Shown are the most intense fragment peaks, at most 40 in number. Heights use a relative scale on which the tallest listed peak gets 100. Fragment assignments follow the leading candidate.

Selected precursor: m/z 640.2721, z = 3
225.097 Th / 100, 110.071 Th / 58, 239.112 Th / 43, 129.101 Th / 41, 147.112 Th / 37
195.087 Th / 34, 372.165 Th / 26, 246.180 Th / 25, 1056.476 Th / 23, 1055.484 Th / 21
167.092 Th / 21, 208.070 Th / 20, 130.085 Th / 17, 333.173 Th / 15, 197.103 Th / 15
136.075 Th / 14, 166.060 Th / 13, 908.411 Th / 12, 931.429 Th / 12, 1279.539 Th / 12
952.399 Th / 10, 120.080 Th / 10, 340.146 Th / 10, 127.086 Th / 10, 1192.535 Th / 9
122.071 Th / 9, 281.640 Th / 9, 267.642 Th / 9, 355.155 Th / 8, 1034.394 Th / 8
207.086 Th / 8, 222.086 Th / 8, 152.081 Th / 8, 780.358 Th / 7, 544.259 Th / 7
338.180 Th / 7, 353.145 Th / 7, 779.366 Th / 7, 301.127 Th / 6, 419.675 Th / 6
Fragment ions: 147.11 = y1; 333.17 = y3; 167.09 = y3²⁺; 780.36 = y6; 952.40 = y8; 239.11 = b2; 338.18 = b3; 281.64 = b5²⁺; 355.16 = b6²⁺; 419.68 = b7²⁺; 129.10 = y1-H2O; 130.09 = y1-NH3; 544.26 = b5-H2O; 110.07 = immonium H; 120.08 = immonium F; 136.08 = immonium Y
Leading candidate: THVSHM[Oxidation]EEGDFYHGEK
Certainty: 0.99
Mods: oxidation on M6; Theoretical neutral mass: 1917.7952 Da; Mass error: -0.4 ppm; Explained intensity: 43%; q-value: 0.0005

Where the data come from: Peptides were produced with trypsin as the protease. Spectra were acquired on Q Exactive. Fragments with a clear isotope pattern were recalculated as singly charged ions.